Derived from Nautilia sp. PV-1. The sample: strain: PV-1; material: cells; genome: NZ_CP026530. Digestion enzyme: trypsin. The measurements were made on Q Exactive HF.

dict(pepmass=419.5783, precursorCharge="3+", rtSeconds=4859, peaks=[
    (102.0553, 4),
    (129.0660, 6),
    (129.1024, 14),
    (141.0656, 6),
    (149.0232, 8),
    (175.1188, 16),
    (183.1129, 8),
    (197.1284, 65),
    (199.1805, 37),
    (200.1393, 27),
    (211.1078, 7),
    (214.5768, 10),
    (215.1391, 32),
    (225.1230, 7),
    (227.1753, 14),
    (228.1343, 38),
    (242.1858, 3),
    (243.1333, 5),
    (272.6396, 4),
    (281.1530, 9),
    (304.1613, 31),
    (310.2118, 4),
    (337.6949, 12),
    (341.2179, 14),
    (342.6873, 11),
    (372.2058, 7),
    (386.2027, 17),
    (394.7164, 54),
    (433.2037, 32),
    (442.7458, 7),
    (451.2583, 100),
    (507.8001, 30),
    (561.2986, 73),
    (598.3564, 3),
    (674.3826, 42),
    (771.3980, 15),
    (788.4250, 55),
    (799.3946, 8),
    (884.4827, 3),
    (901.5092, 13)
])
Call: ELILNIKEER 99%
Error: -0.4 ppm
Matched intensity: 82%
Bonds covered: 8 of 9
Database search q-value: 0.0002
Protein match: Small ribosomal subunit protein uS3 (rpsC, B9L6M7)
Residues: 99-108
Measured neutral mass: 1255.713 Da
Ion assignments:
mz,ion
102.0553,a1
175.1188,y1
199.1805,internal LI-CO
200.1393,internal LN-CO
215.1391,a2
225.1230,b2-H2O
227.1753,internal LI
228.1343,internal LN
242.1858,internal IK
243.1333,b2
272.6396,y4-NH3++
281.1530,y4++
304.1613,y2
337.6949,y5++
341.2179,internal ILN
386.2027,y6-NH3++
394.7164,y6++
433.2037,y3
442.7458,y7-NH3++
451.2583,y7++
507.8001,y8++
561.2986,y4
674.3826,y5
771.3980,y6-NH3
788.4250,y6
884.4827,y7-NH3
901.5092,y7